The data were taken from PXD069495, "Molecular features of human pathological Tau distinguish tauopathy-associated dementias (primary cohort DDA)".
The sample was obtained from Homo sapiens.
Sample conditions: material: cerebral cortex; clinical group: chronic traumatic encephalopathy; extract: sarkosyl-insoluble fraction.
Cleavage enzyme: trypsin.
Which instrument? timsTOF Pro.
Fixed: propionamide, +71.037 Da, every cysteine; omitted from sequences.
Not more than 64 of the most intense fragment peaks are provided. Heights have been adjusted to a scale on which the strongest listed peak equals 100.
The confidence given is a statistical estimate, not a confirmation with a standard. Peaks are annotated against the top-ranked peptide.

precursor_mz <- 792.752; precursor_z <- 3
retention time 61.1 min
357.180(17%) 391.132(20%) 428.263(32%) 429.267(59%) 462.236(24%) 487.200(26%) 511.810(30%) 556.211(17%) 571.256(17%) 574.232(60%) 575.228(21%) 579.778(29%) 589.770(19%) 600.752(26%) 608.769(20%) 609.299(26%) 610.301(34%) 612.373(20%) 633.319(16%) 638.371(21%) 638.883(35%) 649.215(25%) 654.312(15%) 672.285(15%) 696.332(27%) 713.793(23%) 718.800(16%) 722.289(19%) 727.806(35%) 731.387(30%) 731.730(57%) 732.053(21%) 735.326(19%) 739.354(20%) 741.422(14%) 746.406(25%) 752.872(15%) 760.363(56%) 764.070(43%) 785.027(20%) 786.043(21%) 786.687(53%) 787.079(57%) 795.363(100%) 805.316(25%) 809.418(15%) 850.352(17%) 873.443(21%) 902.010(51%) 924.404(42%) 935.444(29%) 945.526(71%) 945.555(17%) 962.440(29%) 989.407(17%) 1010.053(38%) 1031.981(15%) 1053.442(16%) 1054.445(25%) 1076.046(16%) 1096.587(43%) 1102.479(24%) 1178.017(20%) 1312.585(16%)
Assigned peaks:
b4+ 487.200
y9++ 511.810
b5-H2O+ 556.211
b5+ 574.232
y12++ 638.371
y20+++ 731.387
y14++ 746.406
parent-NH3+++ 787.079
y17++ 902.010
y18++ 945.526
y20++ 1096.587
Sequence: SPCQSPTISEGPVPSLPIRPSR
Probability correct: 90%
Modified residues: only the fixed ones | Elemental formula: C102H170N30O33S | Theoretical neutral mass: 2375.2267 Da | Cleavages seen: 6 of 21 | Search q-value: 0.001 | Protein's organism: Homo sapiens | Measured neutral mass: 2375.234 Da | Peptide ends: one end was not made by the enzyme | Order taken from the database: S1-P2, C3-Q4, P6-I8, S9-E10, G11-V13, P14-R22